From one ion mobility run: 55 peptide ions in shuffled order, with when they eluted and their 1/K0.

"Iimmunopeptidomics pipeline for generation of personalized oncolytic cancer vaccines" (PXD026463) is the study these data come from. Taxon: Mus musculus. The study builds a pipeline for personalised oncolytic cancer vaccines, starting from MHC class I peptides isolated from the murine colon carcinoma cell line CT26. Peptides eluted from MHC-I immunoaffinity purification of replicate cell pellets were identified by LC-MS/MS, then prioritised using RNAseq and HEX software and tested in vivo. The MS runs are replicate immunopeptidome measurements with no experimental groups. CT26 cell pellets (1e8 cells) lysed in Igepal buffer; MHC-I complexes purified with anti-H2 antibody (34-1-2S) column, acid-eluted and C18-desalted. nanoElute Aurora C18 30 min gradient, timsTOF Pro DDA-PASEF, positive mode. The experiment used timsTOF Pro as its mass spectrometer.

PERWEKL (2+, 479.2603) RT 13.7 min; 1/K0 = 0.856
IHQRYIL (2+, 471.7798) RT 16.3 min; 1/K0 = 0.851
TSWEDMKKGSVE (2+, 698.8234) RT 13.5 min; 1/K0 = 1.025
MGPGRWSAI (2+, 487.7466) RT 17.7 min; 1/K0 = 0.816
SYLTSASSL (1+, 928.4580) RT 20.1 min; 1/K0 = 0.995
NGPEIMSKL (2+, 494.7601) RT 17.6 min; 1/K0 = 0.845
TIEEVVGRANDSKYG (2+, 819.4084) RT 14.5 min; 1/K0 = 1.095
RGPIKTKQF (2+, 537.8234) RT 3.1 min; 1/K0 = 0.891
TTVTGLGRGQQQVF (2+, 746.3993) RT 17.5 min; 1/K0 = 1.035
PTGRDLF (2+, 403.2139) RT 16.1 min; 1/K0 = 0.786
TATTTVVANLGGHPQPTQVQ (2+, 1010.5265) RT 17.4 min; 1/K0 = 1.217
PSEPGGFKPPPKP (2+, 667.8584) RT 13.2 min; 1/K0 = 0.996
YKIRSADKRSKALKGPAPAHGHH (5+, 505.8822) RT 3.6 min; 1/K0 = 0.851
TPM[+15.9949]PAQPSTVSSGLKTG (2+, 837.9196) RT 14.1 min; 1/K0 = 1.090
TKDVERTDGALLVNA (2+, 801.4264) RT 15.6 min; 1/K0 = 1.109
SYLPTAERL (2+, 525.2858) RT 17.9 min; 1/K0 = 0.885
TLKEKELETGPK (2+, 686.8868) RT 9.3 min; 1/K0 = 1.032
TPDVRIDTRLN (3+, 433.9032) RT 15.4 min; 1/K0 = 0.792
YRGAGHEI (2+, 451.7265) RT 3.4 min; 1/K0 = 0.824
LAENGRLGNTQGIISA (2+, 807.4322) RT 17.8 min; 1/K0 = 1.066
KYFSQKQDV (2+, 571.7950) RT 9.7 min; 1/K0 = 0.917
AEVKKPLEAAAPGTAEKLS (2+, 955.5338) RT 13.1 min; 1/K0 = 1.235
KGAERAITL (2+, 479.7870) RT 10.8 min; 1/K0 = 0.849
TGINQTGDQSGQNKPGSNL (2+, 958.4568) RT 12.1 min; 1/K0 = 1.162
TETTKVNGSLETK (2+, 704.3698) RT 9.5 min; 1/K0 = 1.008
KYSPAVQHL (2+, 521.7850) RT 10.4 min; 1/K0 = 0.914
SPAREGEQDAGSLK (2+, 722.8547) RT 9.3 min; 1/K0 = 1.080
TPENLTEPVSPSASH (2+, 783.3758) RT 15.1 min; 1/K0 = 1.044
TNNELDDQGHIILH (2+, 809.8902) RT 16.1 min; 1/K0 = 1.106
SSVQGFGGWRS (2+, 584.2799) RT 16.5 min; 1/K0 = 0.897
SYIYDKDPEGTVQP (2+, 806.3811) RT 17.1 min; 1/K0 = 1.008
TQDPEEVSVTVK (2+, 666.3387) RT 14.3 min; 1/K0 = 0.978
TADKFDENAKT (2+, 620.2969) RT 8.8 min; 1/K0 = 0.944
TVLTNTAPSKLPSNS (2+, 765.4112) RT 15.2 min; 1/K0 = 1.061
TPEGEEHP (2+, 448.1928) RT 0.2 min; 1/K0 = 0.819
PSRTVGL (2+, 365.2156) RT 11.8 min; 1/K0 = 0.762
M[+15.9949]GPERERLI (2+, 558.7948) RT 11.0 min; 1/K0 = 0.923
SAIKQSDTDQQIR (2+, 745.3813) RT 9.4 min; 1/K0 = 1.043
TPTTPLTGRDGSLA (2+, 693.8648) RT 16.3 min; 1/K0 = 1.005
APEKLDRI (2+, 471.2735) RT 10.2 min; 1/K0 = 0.845
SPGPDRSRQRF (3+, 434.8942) RT 3.1 min; 1/K0 = 0.758
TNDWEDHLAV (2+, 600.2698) RT 20.4 min; 1/K0 = 0.913
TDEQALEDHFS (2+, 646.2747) RT 17.1 min; 1/K0 = 0.951
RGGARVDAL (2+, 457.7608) RT 5.5 min; 1/K0 = 0.813
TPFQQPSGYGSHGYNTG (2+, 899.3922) RT 14.8 min; 1/K0 = 1.104
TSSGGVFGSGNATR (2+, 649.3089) RT 11.3 min; 1/K0 = 0.961
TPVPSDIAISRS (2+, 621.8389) RT 16.8 min; 1/K0 = 0.936
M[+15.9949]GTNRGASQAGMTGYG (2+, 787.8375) RT 10.5 min; 1/K0 = 1.048
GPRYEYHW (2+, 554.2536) RT 14.0 min; 1/K0 = 0.901
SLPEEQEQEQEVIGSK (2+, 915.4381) RT 15.8 min; 1/K0 = 1.117
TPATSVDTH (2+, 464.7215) RT 8.8 min; 1/K0 = 0.823
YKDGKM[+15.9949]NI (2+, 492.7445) RT 1.0 min; 1/K0 = 0.842
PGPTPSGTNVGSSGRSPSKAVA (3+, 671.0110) RT 10.5 min; 1/K0 = 0.970
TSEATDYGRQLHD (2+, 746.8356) RT 11.3 min; 1/K0 = 1.055
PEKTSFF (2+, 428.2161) RT 20.0 min; 1/K0 = 0.820